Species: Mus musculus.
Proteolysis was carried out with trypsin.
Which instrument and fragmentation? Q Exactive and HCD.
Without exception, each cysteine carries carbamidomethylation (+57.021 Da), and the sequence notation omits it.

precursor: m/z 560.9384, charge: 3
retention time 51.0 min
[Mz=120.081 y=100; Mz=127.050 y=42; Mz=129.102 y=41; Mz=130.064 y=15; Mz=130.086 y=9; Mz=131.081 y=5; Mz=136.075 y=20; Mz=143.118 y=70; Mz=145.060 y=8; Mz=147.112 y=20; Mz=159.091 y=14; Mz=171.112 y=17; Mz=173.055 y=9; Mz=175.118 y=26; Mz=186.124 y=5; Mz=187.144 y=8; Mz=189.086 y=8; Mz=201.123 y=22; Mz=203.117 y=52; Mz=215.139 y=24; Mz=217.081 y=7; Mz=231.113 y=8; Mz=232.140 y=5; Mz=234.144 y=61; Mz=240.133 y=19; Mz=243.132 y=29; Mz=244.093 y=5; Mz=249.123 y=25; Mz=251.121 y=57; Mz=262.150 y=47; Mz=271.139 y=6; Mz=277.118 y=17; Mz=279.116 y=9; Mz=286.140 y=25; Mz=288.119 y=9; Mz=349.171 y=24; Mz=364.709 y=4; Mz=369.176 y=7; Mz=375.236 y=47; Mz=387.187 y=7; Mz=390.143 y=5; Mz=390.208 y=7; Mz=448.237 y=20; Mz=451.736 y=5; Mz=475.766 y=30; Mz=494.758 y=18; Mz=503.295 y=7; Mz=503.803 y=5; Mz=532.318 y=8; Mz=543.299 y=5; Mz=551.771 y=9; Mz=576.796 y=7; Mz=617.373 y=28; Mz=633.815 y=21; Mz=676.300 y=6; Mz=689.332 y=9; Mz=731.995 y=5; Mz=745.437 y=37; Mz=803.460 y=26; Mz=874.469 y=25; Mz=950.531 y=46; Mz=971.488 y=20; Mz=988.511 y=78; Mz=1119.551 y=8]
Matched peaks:
imm(F)	120.081
a2	145.060
b2	173.055
y1	175.118
y2	262.150
b3	286.140
y5-NH3++	364.709
y3	375.236
y7++	494.758
y8-NH3++	551.771
y4	617.373
y9++	633.815
y10-H2O++	689.332
y5	745.437
y6	874.469
y7-NH3	971.488
y7	988.511
y8	1119.551
Sequences that fit: {"GDLEFMNEQK[GG]LSR": "confident, 99%"}
Modifications: a diglycine remnant of ubiquitin on K10
Theoretical neutral mass: 1679.7937 Da
Explained intensity: 38%
Backbone bonds with an ion: 11 of 12
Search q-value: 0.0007
Measured neutral mass: 1679.793 Da